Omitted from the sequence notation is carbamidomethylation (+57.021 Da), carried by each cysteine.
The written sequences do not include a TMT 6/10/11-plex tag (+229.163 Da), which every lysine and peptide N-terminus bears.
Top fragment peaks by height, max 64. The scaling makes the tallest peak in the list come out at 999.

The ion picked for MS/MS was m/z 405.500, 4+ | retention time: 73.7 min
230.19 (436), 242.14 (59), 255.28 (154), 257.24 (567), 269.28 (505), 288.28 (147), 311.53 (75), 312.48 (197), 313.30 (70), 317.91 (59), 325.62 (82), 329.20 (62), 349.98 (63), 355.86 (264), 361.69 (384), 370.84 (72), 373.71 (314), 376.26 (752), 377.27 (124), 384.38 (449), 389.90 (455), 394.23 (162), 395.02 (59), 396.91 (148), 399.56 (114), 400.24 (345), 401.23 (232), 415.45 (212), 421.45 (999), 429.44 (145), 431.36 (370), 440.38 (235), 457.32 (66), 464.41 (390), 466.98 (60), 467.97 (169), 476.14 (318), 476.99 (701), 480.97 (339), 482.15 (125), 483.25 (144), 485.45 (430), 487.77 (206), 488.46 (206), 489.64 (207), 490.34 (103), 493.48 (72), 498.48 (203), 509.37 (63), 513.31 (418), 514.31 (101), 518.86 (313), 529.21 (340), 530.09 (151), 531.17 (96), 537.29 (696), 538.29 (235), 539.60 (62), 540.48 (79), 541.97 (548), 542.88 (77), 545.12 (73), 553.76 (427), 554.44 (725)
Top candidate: VAHIQTVQHK
Probability correct: 99%
PTMs: only the fixed ones
Calculated monoisotopic mass: 1617.9721 Da
Share of listed intensity explained: 39%
Protein match: Long-chain specific acyl-CoA dehydrogenase, mitochondrial (Acadl, P15650)
Protein's organism: Rattus norvegicus
Termini: one end was not made by the enzyme
Peak assignments:
376.26  y1+
513.31  y2+
421.45  y5++
485.45  y6++
541.97  y7++
329.20  b1+
400.24  b2+
537.29  b3+
269.28  b3++
389.90  b5++
440.38  b6++
553.76  b8++
509.37  a3+
377.27  y1+ iso1
514.31  y2+ iso1
538.29  b3+ iso1

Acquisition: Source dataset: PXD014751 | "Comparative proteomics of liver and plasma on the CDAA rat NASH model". Taxon: Rattus norvegicus. Sample details: strain: Han Wistar (RjHan:WI); time: 12 weeks on diet; diet: CDAA and CSAA animals mixed in one TMT plex. Protease used: trypsin. Mass spectrometer Orbitrap Fusion Lumos, fragmentation CID. Fragments were measured at unit resolution, so match them within 0.5 m/z.